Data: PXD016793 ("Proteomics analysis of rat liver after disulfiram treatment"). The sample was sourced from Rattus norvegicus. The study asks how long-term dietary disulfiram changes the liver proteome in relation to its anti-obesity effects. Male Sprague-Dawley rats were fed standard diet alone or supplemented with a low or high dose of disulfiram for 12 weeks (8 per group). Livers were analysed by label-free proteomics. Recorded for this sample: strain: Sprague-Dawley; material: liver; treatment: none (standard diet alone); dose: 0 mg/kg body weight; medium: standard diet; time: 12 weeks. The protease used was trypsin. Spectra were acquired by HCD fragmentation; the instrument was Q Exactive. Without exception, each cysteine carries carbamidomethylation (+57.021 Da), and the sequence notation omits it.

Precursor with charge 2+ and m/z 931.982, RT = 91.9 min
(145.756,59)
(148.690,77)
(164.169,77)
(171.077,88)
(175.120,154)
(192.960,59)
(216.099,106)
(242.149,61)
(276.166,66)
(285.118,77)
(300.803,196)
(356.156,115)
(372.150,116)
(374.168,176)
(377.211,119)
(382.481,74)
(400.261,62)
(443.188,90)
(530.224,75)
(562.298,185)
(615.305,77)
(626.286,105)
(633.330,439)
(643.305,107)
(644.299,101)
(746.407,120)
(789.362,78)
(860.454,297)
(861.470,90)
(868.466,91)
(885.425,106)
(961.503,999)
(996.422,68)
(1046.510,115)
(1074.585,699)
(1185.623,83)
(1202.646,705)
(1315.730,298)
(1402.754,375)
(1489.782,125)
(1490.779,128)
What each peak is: {"y1": 175.120, "int NT": 216.099, "int LQ": 242.149, "y2": 276.166, "b4-H2O": 356.156, "b4": 374.168, "y3": 377.211, "b5-H2O": 443.188, "b6-H2O": 530.224, "y5": 562.298, "y6": 633.330, "b7-H2O": 643.305, "b7-NH3": 644.299, "y7": 746.407, "b8": 789.362, "y8": 860.454, "b9-NH3": 885.425, "y9": 961.503, "y10": 1074.585, "y11-NH3": 1185.623, "y11": 1202.646, "y12": 1315.730, "y13": 1402.754, "y14": 1489.782, "y14 13C": 1490.779}
Peptide: ASNTSSLQITNIANATTR 0.99
Modified residues: none | Molecular formula: C75H131N25O30 | Theoretical neutral mass: 1861.9494 Da | Intensity explained: 80% | Bond coverage: 13 of 17 | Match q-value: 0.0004 | Species: Rattus norvegicus | Peptide ends: one end was not made by the enzyme | Order not shown by the fragments: A1-T4, N14-A15